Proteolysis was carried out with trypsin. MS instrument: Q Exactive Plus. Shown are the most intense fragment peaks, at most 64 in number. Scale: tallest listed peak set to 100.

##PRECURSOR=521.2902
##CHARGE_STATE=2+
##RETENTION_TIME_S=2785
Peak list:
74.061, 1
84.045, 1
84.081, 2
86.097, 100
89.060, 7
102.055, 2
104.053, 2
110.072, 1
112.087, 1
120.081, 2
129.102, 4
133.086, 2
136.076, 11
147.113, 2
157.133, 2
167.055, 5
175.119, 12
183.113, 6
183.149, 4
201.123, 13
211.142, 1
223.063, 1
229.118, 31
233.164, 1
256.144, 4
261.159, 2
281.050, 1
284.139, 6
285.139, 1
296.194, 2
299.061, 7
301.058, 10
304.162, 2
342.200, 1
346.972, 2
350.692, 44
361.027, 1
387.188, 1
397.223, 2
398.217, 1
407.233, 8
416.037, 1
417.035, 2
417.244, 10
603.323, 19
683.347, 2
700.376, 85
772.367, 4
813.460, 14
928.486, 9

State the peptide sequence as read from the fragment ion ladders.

Charge 2+ and m/z 521.2902 put the neutral mass of the precursor at 1040.566 Da.

y series, C-terminal residue first, counted from water plus a proton (19.018):
y1 175.119: +156.101 = R
y2 304.162: +129.043 = E
y3 417.244: +113.082 = L/I
y4 603.323: +186.079 = W
y5 700.376: +97.053 = P
y6 813.460: +113.084 = L/I
y7 928.486: +115.026 = D
From the final y ion to the whole peptide (MH+): 113.09 = L/I

b ions in order from the N-terminus, measured from a proton (1.007):
b2 229.118: +228.111 = possibly D + L/I, or E + V, or M + P
b3 342.200: +113.082 = L/I

Peptide match LDLPWIER; calc. mass 1040.565 Da. The mass differences alone cannot distinguish L from I.

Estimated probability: 0.99
Identified fragments: y1 at 175.12; y2 at 304.16; y3 at 417.24; y4 at 603.32; y5 at 700.38; y5(2+) at 350.69; y6 at 813.46; y6(2+) at 407.23; y7 at 928.49; b2 at 229.12; b3 at 342.20; y5-NH3 at 683.35; a2 at 201.12; int(LP-CO) at 183.15; int(LP) at 211.14; int(PW-CO) at 256.14; int(PW) at 284.14; int(LPW) at 397.22; imm E-H2O at 84.05; imm L/I at 86.10; imm E at 102.06; imm R-NH3 at 112.09